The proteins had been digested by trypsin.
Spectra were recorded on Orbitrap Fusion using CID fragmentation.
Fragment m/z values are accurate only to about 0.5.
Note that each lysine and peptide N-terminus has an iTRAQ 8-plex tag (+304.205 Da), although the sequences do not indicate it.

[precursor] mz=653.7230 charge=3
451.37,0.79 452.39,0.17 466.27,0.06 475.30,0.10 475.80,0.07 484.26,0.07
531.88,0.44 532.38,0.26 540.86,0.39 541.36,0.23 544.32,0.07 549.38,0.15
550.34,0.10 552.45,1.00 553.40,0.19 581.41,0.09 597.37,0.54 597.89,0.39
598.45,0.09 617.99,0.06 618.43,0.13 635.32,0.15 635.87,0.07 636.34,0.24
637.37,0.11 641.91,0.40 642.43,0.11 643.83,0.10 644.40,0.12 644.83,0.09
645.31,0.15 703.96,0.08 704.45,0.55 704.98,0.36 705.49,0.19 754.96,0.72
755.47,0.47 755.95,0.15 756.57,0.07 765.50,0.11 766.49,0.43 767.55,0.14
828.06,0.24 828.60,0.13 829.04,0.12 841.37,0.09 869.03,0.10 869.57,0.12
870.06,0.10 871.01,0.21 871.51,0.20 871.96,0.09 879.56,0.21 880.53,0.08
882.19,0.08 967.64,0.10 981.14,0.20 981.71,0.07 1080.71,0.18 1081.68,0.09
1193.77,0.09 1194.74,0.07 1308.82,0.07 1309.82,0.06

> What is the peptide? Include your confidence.
LTVFTTLIDVTK
Assignment confidence: 99%

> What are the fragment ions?
451.37 y1, 452.39 y1 isotope, 475.30 b6-H2O++, 484.26 b6++, 531.88 b7-H2O++, 540.86 b7++, 552.45 y2, 553.40 y2 isotope, 597.37 b8++, 618.43 b3, 704.45 b10++, 754.96 b11++, 765.50 b4, 766.49 y4, 767.55 y4 isotope, 879.56 y5, 880.53 y5 isotope, 967.64 b6, 1080.71 b7, 1081.68 b7 isotope, 1193.77 b8, 1308.82 b9, 1309.82 b9 isotope